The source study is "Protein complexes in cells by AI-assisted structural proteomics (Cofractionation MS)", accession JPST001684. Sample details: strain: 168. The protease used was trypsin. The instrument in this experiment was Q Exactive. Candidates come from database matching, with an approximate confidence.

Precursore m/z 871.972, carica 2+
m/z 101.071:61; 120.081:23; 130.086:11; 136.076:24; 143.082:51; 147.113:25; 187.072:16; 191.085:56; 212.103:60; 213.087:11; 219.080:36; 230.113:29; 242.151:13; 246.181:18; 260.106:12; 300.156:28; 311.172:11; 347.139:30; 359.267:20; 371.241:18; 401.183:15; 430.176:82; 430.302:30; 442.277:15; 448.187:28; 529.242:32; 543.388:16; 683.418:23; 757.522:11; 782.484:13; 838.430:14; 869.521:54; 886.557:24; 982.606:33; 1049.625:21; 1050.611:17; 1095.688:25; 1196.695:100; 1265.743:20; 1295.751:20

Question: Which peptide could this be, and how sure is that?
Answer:
1. SMQTVFYETLLALVK (confidence 99%)

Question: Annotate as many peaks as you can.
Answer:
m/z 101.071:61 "Q immonium"; 120.081:23 "F immonium"; 130.086:11 "y1-NH3"; 136.076:24 "Y immonium"; 143.082:51 "?"; 147.113:25 "y1"; 187.072:16 "?"; 191.085:56 "a2"; 212.103:60 "internal-QT-H2O"; 213.087:11 "?"; 219.080:36 "b2"; 230.113:29 "internal-QT"; 242.151:13 "?"; 246.181:18 "y2"; 260.106:12 "internal-MQ"; 300.156:28 "?"; 311.172:11 "?"; 347.139:30 "b3"; 359.267:20 "y3"; 371.241:18 "?"; 401.183:15 "?"; 430.176:82 "b4-H2O"; 430.302:30 "y4"; 442.277:15 "?"; 448.187:28 "b4"; 529.242:32 "b5-H2O"; 543.388:16 "y5"; 683.418:23 "?"; 757.522:11 "y7"; 782.484:13 "?"; 838.430:14 "?"; 869.521:54 "?"; 886.557:24 "y8"; 982.606:33 "?"; 1049.625:21 "y9"; 1050.611:17 "?"; 1095.688:25 "?"; 1196.695:100 "y10"; 1265.743:20 "?"; 1295.751:20 "y11"

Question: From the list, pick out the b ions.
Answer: b2, b3 and b4.

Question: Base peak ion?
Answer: m/z 1196.695 is labelled y10, which refers to the last 10 residues (FYETLLALVK), charge 1+.

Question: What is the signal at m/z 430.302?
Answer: Assignment for m/z 430.302: y4, i.e. the last 4 residues (ALVK), charge 1+.